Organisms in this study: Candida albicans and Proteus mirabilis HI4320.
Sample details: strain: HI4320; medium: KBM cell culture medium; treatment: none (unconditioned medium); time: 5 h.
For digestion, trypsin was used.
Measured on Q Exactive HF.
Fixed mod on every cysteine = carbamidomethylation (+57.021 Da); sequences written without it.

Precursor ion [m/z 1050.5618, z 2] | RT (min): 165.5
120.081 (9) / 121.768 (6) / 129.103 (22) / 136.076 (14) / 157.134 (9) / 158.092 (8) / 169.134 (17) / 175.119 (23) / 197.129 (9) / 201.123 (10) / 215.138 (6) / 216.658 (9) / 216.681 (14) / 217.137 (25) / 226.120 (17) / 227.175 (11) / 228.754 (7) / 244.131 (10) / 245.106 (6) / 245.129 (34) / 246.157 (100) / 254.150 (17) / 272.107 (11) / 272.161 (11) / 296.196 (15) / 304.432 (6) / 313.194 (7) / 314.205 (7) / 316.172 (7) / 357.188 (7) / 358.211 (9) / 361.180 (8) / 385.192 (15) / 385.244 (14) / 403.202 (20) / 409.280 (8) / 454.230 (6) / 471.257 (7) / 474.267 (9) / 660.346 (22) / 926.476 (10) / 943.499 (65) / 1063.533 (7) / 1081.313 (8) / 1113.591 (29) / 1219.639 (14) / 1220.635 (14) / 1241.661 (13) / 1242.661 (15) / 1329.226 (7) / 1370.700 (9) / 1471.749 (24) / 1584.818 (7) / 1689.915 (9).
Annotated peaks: 175.12: y(1) +R | 246.16: y(2) +A | 361.18: y(3) +D | 474.27: y(4) +L | 660.35: y(5) +W | 943.50: y(8) +PSV | 1113.59: y(10) +GL | 1241.66: y(11) +Q | 1370.70: y(12) +E | 1471.75: y(13) +T | 1584.82: y(14) +L | 245.13: b(2) +LM | 316.17: b(3) +A | 403.20: b(4) +S | 158.09: y(1)-17 | 926.48: y(8)-17 | 385.19: b(4)-18 | 217.14: a(2) | 197.13: internal LT-18 | 201.12: internal SL | 215.14: internal LT | 227.18: internal LL | 254.15: internal ASL-18 | 272.16: internal ASL | 296.20: internal SLL-18 | 314.21: internal SLL | 385.24: internal ASLL | 1242.66: y(11)+i
Peptide call: LMASLLTEQGLPSVWLDAR (99%)
PTMs: none | Molecular formula: C94H154N24O28S | Error: +0.3 ppm | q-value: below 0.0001 | Protein: Bifunctional aspartokinase/homoserine dehydrogenase (metL, B4F180) | Protein positions: 139-157 | Taxon: Proteus mirabilis | Measured neutral mass: 2099.109 Da | Order taken from the database: L1-M2, G10-L11, P12-V14